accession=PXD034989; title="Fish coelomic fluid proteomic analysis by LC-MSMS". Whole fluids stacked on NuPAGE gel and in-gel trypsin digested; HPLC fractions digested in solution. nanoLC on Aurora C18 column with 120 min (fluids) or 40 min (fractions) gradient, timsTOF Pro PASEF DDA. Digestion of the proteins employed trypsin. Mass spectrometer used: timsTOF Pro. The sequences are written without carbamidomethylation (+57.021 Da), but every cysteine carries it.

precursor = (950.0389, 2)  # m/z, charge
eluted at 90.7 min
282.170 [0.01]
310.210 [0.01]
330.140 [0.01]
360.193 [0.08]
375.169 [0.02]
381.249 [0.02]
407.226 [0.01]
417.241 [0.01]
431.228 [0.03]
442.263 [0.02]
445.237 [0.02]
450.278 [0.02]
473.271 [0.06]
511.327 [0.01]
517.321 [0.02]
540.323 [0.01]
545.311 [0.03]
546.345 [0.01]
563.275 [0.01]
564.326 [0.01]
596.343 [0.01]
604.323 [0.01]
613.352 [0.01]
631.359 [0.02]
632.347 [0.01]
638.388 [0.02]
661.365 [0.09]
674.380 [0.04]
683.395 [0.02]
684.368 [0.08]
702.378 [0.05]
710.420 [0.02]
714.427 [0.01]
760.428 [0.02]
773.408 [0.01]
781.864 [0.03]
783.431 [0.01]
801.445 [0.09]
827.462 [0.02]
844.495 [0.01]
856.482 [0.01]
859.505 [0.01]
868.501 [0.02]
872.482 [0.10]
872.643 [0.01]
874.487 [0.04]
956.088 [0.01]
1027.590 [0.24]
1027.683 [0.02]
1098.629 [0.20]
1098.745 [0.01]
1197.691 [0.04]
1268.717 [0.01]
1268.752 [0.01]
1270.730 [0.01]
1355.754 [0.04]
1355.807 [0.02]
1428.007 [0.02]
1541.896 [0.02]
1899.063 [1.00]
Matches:
#1 YPVLASAVAPVAVPFELR - 99%
Modifications: none
Precursor error: -1.7 ppm
Matched intensity: 78%
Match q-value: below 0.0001
Measured neutral mass: 1898.063 Da
Order taken from the database: P2-V3, P10-A12, P14-F15, E16-R18
Peaks accounted for: 310.210 internal-PVL | 360.193 b(3) | 381.249 internal-PVLA | 417.241 y(3) | 473.271 b(4) | 661.365 y(5) | 674.380 a(7) | 684.368 b(7)-H2O | 702.378 b(7) | 760.428 y(6) | 783.431 b(8)-H2O | 801.445 b(8) | 859.505 y(17)-H2O^2+ | 868.501 y(17)^2+ | 872.482 b(9) | 1027.590 y(9) | 1098.629 y(10) | 1197.691 y(11) | 1268.752 y(12) | 1355.754 y(13) | 1899.063 p